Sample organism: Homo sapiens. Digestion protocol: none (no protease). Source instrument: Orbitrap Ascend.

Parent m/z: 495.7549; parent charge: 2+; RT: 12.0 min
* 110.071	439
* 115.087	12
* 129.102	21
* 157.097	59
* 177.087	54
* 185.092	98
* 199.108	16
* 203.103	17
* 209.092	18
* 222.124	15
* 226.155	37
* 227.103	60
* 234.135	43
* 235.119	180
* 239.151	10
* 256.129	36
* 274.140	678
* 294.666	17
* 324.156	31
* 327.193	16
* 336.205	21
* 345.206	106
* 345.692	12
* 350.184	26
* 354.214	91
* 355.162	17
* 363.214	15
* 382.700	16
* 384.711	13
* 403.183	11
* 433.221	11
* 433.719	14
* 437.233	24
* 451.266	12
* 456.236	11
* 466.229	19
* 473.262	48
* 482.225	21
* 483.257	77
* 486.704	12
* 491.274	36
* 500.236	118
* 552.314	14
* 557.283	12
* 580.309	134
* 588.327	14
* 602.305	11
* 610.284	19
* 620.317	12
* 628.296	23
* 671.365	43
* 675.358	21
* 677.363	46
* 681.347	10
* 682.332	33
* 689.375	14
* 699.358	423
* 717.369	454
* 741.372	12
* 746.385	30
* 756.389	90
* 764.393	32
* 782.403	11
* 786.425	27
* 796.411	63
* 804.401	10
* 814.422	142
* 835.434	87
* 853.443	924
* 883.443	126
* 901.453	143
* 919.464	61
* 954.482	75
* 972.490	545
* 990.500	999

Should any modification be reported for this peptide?
Nope.

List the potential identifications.
#1 HPKQPEPSA: 99%

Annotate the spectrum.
{"110.071": "H immonium", "157.097": "int(PS-CO)", "177.087": "y2", "185.092": "int(PS)", "199.108": "int(PE-CO)", "209.092": "int(PE-H2O)", "226.155": "int(PK)", "227.103": "int(PE)", "235.119": "b2", "256.129": "y3-H2O", "274.140": "y3", "294.666": "b5^2", "324.156": "int(PEP)", "345.206": "b3-H2O", "350.184": "b6-H2O^2", "354.214": "int(PKQ)", "355.162": "int(QPE)", "363.214": "b3", "403.183": "y4", "451.266": "int(PKQP)", "473.262": "b4-H2O", "482.225": "y5-H2O", "483.257": "int(KQPE)", "491.274": "b4", "500.236": "y5", "580.309": "int(PKQPE)", "588.327": "b5", "610.284": "y6-H2O", "628.296": "y6", "677.363": "int(PKQPEP)", "689.375": "a6", "699.358": "b6-H2O", "717.369": "b6", "756.389": "y7", "786.425": "a7", "796.411": "b7-H2O", "814.422": "b7", "835.434": "y8-H2O", "853.443": "y8", "883.443": "b8-H2O", "901.453": "b8", "990.500": "precursor"}

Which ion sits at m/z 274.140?
The ion y3 accounts for m/z 274.140: the last 3 residues (PSA), charge 1+.

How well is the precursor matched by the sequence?
With a calculated m/z of 495.7538, the error comes to +2.2 ppm.

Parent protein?
Thioredoxin domain-containing protein 11 (TXNDC11, Q6PKC3), residues 948 to 956.